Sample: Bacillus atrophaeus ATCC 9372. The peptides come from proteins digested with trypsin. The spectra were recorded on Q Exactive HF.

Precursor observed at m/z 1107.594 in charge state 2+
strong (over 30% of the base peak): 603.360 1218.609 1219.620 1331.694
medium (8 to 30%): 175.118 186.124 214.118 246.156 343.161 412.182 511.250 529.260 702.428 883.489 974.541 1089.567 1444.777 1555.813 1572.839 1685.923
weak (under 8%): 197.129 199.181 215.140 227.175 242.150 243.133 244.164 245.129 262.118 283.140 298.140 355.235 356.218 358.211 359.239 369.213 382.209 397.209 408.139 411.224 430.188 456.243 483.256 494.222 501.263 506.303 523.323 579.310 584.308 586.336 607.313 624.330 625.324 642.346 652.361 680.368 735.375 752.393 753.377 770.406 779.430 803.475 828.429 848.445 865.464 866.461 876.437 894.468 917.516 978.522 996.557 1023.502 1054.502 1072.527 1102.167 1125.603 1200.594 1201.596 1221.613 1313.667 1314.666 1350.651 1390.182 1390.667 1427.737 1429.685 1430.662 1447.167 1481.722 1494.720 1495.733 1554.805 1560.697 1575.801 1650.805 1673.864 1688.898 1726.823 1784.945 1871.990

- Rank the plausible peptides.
  NVESVIQLLEDGNTVPFIAR - 99%

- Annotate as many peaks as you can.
  y1+: 175.118
a2+: 186.124
VP internal: 197.129
LL-CO internal: 199.181
b2+: 214.118
LE-CO internal: 215.140
LL internal: 227.175
IQ internal: 242.150
LE internal: 243.133
PF internal: 245.129
y2+: 246.156
b3+: 343.161
IQL internal: 355.235
LLE internal: 356.218
PFI internal: 358.211
y3+: 359.239
b4-H2O+: 412.182
b4+: 430.188
a5+: 501.263
y4+: 506.303
b5-H2O+: 511.250
b5+: 529.260
y5-NH3+: 586.336
y5+: 603.360
b6-H2O+: 624.330
b6-NH3+: 625.324
b6+: 642.346
y6+: 702.428
b7-H2O+: 752.393
b7-NH3+: 753.377
b7+: 770.406
y7+: 803.475
b8-NH3+: 866.461
b8+: 883.489
y8+: 917.516
y9+: 974.541
y10+: 1089.567
b10+: 1125.603
y11-H2O+: 1200.594
y11-H2O+ 13C: 1201.596
y11+: 1218.609
y11+ 13C: 1219.620
y12-NH3+: 1314.666
y12+: 1331.694
y13-NH3+: 1427.737
y13+: 1444.777
b14-NH3+: 1495.733
y14-NH3+: 1555.813
y14+: 1572.839
y15+: 1685.923

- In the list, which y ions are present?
  y1, y2, y3, y4, y5, y6, y7, y8, y9, y10, y11, y12, y13, y14 and y15.